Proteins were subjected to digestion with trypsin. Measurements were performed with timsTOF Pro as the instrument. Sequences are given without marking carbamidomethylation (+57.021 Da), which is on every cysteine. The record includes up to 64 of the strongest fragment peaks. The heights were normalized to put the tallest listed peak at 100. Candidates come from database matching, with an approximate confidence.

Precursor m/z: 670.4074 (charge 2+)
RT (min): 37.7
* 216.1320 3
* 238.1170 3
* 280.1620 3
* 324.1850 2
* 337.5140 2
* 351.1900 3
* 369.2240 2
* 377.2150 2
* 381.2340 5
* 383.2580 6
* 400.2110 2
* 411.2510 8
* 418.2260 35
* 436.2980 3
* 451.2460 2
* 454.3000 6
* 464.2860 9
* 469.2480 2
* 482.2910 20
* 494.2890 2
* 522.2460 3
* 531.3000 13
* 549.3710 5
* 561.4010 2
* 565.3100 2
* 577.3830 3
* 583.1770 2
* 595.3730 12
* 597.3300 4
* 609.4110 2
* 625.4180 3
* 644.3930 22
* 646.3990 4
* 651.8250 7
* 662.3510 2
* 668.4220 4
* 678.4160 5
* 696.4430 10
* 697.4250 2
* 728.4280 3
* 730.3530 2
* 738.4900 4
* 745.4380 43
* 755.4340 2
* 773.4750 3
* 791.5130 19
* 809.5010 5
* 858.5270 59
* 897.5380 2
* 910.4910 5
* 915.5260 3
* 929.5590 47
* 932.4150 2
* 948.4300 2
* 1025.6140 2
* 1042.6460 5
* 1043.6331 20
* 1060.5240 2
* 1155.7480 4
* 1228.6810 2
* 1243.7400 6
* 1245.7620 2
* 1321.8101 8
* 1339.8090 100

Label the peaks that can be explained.
418.2260	y_4
531.3000	y_5
644.3930	y_6
745.4380	y_7
858.5270	y_8
929.5590	y_9
1042.6460	y_10
1155.7480	y_11
411.2510	b_4
482.2910	b_5
595.3730	b_6
809.5010	b_8
216.1320	y_2-H2O
400.2110	y_4-H2O
728.4280	y_7-NH3
1025.6140	y_10-NH3
280.1620	b_3-H2O
464.2860	b_5-H2O
678.4160	b_7-H2O
791.5130	b_8-H2O
454.3000	a_5
1339.8090	precursor

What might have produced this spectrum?
PSLLAITILPSSK
Probability correct: 99%

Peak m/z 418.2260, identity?
The ion observed at m/z 418.2260 is y_4. It represents the last 4 residues (PSSK), charge 1+.

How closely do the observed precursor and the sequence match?
The error is -9.0 ppm, given a calculated m/z of 670.4134.

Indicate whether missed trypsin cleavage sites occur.
No missed sites.